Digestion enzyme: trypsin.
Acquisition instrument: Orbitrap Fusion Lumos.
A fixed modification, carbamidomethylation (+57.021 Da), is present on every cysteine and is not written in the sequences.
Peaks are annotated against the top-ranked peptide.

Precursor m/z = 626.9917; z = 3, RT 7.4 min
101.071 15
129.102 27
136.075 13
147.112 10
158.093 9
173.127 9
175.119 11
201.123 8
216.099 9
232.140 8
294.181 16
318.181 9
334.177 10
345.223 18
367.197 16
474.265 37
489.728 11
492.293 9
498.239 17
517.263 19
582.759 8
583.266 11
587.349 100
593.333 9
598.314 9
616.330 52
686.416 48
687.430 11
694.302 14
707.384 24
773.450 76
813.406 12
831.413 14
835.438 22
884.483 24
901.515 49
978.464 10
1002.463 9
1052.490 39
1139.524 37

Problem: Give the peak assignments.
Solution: 101.071 (Imm-Q); 158.093 (y1-NH3); 175.119 (y1); 216.099 (internal SQ); 232.140 (y2); 294.181 (y5++); 345.223 (y3); 474.265 (y4); 489.728 (b9++); 517.263 (b5); 587.349 (y5); 598.314 (b6-H2O); 616.330 (b6); 686.416 (y6); 773.450 (y7); 813.406 (b8-H2O); 831.413 (b8); 884.483 (y8-NH3); 901.515 (y8); 978.464 (b9)

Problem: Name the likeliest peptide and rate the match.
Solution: KTESAVSQM(ox)QSVIELGR
Match probability: 99%
Runners-up: none

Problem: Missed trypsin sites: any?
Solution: It contains 1, located after K1.

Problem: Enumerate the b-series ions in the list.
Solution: b5, b6, b8 and b9.

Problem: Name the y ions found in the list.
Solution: y1, y2, y3, y4, y5, y6, y7 and y8.

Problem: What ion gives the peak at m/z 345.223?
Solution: The peak at m/z 345.223 is y3: the last 3 residues (LGR), charge 1+.